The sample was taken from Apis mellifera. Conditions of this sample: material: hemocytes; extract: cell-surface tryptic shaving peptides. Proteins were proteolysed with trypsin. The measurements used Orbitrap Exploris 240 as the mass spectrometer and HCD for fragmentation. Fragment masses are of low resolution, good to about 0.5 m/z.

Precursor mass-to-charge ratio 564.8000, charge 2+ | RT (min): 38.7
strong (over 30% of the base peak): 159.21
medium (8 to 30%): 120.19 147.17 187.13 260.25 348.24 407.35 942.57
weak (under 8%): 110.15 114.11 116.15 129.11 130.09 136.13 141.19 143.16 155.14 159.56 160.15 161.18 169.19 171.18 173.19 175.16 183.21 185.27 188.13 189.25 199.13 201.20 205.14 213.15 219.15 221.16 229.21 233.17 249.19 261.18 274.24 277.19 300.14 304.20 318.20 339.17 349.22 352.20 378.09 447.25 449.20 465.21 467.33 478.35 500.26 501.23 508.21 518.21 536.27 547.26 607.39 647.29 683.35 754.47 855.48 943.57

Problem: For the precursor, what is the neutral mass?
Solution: Neutral mass: 1127.585 Da; formula: (m/z − 1.00728) × 2.

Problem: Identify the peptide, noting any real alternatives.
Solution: SVSTFEAFLK (confident, 99%)

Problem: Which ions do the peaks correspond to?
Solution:
ion	m/z
y1	147.17
y2	260.25
y3	407.35
y4	478.35
y5	607.39
y6	754.47
y7	855.48
y8	942.57
b2	187.13
b3	274.24
y1-H2O	129.11
b2-H2O	169.19
a2	159.21
imm(F)	120.19
y8 iso1	943.57

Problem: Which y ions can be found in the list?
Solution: y1, y2, y3, y4, y5, y6, y7 and y8.

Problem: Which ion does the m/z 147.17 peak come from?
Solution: m/z 147.17 is due to y1, that is, the last residue (K), charge 1+.

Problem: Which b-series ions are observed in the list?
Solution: b2 and b3.

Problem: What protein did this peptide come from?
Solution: Protein disulfide-isomerase (LOC409911, A0A7M7TFL1), residues 331 to 340.